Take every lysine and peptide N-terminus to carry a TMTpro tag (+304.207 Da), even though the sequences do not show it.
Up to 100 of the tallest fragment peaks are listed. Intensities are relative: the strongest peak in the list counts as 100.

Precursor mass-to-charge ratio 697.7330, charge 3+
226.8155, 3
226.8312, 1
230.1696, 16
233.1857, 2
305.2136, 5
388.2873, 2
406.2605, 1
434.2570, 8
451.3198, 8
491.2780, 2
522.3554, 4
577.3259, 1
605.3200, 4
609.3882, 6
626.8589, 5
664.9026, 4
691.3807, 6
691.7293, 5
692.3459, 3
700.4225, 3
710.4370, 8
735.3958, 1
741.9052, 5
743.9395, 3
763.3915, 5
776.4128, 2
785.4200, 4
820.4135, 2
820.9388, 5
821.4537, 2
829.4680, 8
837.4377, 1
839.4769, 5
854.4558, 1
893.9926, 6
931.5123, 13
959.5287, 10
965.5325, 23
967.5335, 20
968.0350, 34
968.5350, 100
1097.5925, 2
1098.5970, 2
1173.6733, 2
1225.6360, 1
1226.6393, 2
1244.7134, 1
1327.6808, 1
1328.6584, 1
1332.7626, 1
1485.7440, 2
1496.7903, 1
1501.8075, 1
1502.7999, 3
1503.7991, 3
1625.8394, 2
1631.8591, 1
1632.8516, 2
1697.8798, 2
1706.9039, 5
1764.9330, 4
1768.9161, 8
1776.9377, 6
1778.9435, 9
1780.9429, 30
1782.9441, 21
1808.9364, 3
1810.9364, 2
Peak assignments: whole tag 305.2136, a1 406.2605, b1 434.2570, y1 451.3198, b2 491.2780, y2 522.3554, a3 577.3259, b3 605.3200, y3 609.3882, b7^2 626.8589, y7^2 664.9026, b8^2 691.3807, prec-H2O^3 691.7293, b4 692.3459, y8^2 700.4225, y4 710.4370, a5 735.3958, b9^2 741.9052, y9^2 743.9395, b5 763.3915, b10-H2O^2 776.4128, b10^2 785.4200, b6 820.4135, b11^2 820.9388, y11^2 829.4680, y5 839.4769
Match: EGNSAGKETSAK, 99%
Mods: only the fixed ones; Elemental formula: C70[13C]21H154N18[15N]6O30; Explained intensity: 24%; Bond coverage: 11 of 11; Precursor neutral mass: 2090.177 Da

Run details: Protease: trypsin. Spectra from Orbitrap Fusion Lumos.